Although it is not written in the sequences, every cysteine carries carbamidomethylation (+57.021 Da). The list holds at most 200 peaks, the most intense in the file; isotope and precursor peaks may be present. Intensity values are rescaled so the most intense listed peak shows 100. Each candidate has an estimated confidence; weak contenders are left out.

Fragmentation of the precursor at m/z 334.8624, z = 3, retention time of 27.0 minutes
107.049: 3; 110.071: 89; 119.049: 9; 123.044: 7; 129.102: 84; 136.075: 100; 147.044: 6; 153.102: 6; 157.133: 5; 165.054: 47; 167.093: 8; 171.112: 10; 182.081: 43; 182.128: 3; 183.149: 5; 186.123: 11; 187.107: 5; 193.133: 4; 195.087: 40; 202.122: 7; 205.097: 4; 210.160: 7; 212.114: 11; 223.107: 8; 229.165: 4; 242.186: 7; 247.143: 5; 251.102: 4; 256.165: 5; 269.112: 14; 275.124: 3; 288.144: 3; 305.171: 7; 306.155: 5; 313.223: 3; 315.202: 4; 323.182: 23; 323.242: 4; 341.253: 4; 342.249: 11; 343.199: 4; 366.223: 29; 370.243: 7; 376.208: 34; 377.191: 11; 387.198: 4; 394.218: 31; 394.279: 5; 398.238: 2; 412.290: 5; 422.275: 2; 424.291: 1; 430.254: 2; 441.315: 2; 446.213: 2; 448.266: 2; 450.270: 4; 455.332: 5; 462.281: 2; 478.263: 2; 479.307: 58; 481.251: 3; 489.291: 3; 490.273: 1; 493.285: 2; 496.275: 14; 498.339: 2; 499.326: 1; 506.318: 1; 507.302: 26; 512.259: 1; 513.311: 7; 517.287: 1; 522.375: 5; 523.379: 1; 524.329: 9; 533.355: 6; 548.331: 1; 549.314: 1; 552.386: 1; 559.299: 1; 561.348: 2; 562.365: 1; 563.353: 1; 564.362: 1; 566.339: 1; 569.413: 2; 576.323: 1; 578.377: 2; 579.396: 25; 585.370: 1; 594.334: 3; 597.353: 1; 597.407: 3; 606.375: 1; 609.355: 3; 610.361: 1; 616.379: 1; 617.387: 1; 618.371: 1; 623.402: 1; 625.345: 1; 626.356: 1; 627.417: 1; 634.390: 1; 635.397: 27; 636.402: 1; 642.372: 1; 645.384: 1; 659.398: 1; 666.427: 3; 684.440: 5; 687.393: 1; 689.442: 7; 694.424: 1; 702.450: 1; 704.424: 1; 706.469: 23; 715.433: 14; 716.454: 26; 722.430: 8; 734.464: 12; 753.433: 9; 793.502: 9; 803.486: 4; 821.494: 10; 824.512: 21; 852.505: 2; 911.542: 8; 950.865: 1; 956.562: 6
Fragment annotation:
110.071: Imm-H
136.075: Imm-Y
167.093: a2
182.081: y1
186.123: internal-GK
187.107: internal-VS
195.087: b2
242.186: internal-IK
251.102: y2-H2O
269.112: y2
305.171: b3-H2O
306.155: b3-NH3
313.223: internal-KAI
315.202: internal-KVS
323.182: b3
341.253: internal-IKV
366.223: a4
370.243: internal-GKAI
376.208: b4-H2O
377.191: b4-NH3
394.218: b4
412.290: internal-AIKV
441.315: internal-KAIK
478.263: y4-H2O
479.307: a5
489.291: b5-H2O
490.273: b5-NH3
496.275: y4
507.302: b5
609.355: y5
610.361: y5+i
618.371: b6-NH3
635.397: b6
636.402: b6+i
706.469: a7
716.454: b7-H2O
734.464: b7
793.502: a8
803.486: b8-H2O
821.494: b8
Rank 1: HGKAIKVSY
Estimated probability: 0.99
Share of listed intensity explained: 60% | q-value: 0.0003 | Order not shown by the fragments: H1-G2

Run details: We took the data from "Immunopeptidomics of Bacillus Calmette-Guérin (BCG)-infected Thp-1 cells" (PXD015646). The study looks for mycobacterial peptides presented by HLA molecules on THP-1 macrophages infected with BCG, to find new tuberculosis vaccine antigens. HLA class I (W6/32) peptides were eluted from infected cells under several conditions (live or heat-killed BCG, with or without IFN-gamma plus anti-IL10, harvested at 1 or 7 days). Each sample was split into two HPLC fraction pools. Sample details: organism: Homo sapiens infected with Mycobacterium bovis BCG; strain: THP-1; material: macrophage-like cells (PMA-differentiated); treatment: infection with BCG-GFP; extract: HLA class I-bound peptides (W6/32 immunoprecipitation); fraction: pooled odd HPLC fractions. Data were acquired on peptides that had not been treated with a protease. Measured on Orbitrap Fusion Lumos.